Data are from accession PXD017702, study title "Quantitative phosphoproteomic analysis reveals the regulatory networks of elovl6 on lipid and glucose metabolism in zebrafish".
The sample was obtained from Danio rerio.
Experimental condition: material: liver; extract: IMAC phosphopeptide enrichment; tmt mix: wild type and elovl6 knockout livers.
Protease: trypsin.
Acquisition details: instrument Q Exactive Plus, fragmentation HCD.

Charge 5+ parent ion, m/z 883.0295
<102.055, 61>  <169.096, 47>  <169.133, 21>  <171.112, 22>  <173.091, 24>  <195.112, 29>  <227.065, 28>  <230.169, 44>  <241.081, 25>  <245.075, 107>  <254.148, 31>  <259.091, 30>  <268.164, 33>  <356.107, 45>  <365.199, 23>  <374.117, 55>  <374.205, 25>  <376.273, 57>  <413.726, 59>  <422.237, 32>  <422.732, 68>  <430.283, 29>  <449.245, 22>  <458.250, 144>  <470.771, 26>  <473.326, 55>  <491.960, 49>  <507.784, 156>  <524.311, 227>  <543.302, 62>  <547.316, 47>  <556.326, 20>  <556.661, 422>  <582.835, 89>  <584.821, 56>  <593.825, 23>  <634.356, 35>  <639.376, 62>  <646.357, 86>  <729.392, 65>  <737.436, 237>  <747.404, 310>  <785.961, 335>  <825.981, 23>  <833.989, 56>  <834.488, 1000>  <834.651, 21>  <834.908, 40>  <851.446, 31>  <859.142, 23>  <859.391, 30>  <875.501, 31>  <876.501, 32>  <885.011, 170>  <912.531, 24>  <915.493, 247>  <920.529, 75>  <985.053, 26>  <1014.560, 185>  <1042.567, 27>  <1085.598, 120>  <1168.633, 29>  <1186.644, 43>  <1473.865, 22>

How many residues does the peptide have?
36 residues.

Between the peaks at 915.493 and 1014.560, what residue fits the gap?
The match is valine (V): gap 99.067, residue mass 99.068.

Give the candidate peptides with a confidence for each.
[+229.1629]-TVSETPAVATVS[+79.9663]EDEDEEEDEATPPPVIAPRPEHTK[+229.1629]
ID confidence: 95%

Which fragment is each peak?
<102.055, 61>[Imm-E]  <169.096, 47>[int PA]  <169.133, 21>[?]  <171.112, 22>[int AV]  <173.091, 24>[int AT]  <195.112, 29>[int PP]  <227.065, 28>[int ED-H2O]  <230.169, 44>[cleaved tag]  <241.081, 25>[int EE-H2O]  <245.075, 107>[int ED]  <254.148, 31>[?]  <259.091, 30>[int EE]  <268.164, 33>[int PAV]  <356.107, 45>[int EDE-H2O]  <365.199, 23>[?]  <374.117, 55>[int EDE]  <374.205, 25>[?]  <376.273, 57>[y1]  <413.726, 59>[?]  <422.237, 32>[?]  <422.732, 68>[?]  <430.283, 29>[b2]  <449.245, 22>[?]  <458.250, 144>[?]  <470.771, 26>[?]  <473.326, 55>[?]  <491.960, 49>[y11^3+]  <507.784, 156>[?]  <524.311, 227>[y12^3+]  <543.302, 62>[?]  <547.316, 47>[y7^2+]  <556.326, 20>[?]  <556.661, 422>[y13^3+]  <582.835, 89>[y8^2+]  <584.821, 56>[?]  <593.825, 23>[?]  <634.356, 35>[?]  <639.376, 62>[y9^2+]  <646.357, 86>[b4]  <729.392, 65>[b5-H2O]  <737.436, 237>[y11^2+]  <747.404, 310>[b5]  <785.961, 335>[y12^2+]  <825.981, 23>[y13-NH3^2+]  <833.989, 56>[?]  <834.488, 1000>[y13^2+]  <834.651, 21>[?]  <834.908, 40>[?]  <851.446, 31>[?]  <859.142, 23>[?]  <859.391, 30>[?]  <875.501, 31>[?]  <876.501, 32>[y14-NH3^2+]  <885.011, 170>[y14^2+]  <912.531, 24>[?]  <915.493, 247>[b7]  <920.529, 75>[y15^2+]  <985.053, 26>[y16^2+]  <1014.560, 185>[b8]  <1042.567, 27>[y17^2+]  <1085.598, 120>[b9]  <1168.633, 29>[b10-H2O]  <1186.644, 43>[b10]  <1473.865, 22>[y11]